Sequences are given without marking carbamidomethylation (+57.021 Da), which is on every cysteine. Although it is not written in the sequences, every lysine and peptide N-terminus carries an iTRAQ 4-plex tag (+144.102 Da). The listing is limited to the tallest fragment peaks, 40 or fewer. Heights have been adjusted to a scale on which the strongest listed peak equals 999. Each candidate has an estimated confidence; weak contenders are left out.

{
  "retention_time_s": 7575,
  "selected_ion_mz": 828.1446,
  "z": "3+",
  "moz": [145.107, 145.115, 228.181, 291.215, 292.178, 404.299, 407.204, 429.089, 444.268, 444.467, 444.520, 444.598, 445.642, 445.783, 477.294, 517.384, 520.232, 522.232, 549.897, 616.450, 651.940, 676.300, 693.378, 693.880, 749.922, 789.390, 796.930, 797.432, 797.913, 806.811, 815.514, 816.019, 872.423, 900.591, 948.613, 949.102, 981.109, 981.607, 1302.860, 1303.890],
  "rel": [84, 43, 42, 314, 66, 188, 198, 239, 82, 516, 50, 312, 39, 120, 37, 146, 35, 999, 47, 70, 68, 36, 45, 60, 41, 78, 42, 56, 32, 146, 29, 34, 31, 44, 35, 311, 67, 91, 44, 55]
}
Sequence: FDDPGLM[Oxidation]LMGFKPLVLLK - fair; FDDPGLMLM[Oxidation]GFKPLVLLK - speculative
Positional isomers that this scan does not fully resolve.
Source protein: X-ray repair cross-complementing protein 6 (XRCC6, P12956) | Protein positions: 340-357 | Organism: Homo sapiens | Neutral mass: 2481.412 Da
Peak annotations, taking the likeliest candidate:
291.22,y_1
292.18,b_1
404.30,y_2
407.20,b_2
477.29,int GFK
517.38,y_3
522.23,b_3
549.90,y_7++
616.45,y_4
651.94,y_9++
676.30,b_5
789.39,b_6
806.81,precursor-CH4SO+++
872.42,b_7-CH4SO
949.10,y_15-CH4SO++
981.11,y_15++
981.61,y_15++ iso1

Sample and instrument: Sample species: Homo sapiens. iTRAQ 4-plex labelled peptides from HCT116 clones, SCX fractionation, reversed-phase LC-MS/MS on LTQ Orbitrap Velos with HCD (and CID) fragmentation. Conditions of this sample: strain: HCT116; material: cells; health: colorectal cancer; itraq mix: metastatic clone (116, 117) vs non-metastatic parent clone (114, 115). Digestion enzyme: trypsin. Instrument for these spectra: LTQ Orbitrap Velos.